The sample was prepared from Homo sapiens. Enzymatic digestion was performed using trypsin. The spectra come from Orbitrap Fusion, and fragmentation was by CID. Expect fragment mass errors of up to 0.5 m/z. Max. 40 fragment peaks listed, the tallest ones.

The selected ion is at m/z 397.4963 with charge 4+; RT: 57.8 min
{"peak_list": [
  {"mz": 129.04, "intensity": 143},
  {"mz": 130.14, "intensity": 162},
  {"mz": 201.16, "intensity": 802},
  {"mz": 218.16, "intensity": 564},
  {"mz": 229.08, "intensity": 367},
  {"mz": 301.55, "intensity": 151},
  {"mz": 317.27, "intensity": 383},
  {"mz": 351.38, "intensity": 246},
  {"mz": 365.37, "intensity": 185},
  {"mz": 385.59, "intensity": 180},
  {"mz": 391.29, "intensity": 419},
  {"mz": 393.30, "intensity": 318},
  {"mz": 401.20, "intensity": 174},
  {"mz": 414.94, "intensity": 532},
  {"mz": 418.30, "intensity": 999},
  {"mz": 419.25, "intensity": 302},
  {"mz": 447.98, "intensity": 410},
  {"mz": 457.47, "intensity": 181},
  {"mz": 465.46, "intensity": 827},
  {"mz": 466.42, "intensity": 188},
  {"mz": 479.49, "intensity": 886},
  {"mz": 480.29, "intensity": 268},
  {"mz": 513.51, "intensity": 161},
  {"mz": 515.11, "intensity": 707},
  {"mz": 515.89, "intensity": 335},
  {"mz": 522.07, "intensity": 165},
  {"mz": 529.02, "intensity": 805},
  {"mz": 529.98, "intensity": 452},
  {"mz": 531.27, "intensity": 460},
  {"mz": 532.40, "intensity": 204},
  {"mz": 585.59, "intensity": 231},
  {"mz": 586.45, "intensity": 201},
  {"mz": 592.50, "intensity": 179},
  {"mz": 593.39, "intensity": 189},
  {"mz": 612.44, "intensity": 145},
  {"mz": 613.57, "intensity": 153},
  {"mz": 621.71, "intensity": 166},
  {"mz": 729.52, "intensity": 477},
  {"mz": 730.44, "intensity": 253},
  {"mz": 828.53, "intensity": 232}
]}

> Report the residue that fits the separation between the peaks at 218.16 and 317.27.
Peak-to-peak difference 99.11; matches valine (V), residue mass 99.07.

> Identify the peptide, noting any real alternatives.
DIVHKPGPIVLTVAK
Confidence: 99%

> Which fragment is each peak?
* 418.30 = y4
* 479.49 = b9 2+
* 529.02 = b10 2+
* 201.16 = a2
* 218.16 = y2
* 531.27 = y5
* 317.27 = y3
* 229.08 = b2
* 393.30 = prec-H2O 4+
* 419.25 = y4 isotope
* 585.59 = b11 2+
* 532.40 = y5 isotope
* 593.39 = b5
* 365.37 = b7-H2O 2+
* 457.47 = b13 3+
* 401.20 = y4-NH3
* 130.14 = y1-NH3
* 612.44 = y6-H2O
* 129.04 = y1-H2O

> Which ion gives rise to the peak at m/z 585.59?
Ion: b11 2+. m/z: 585.59. Corresponds to the first 11 residues (DIVHKPGPIVL), charge 2+.

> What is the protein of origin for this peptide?
Segment polarity protein dishevelled homolog DVL-2 (DVL2, O14641), residues 339 to 353.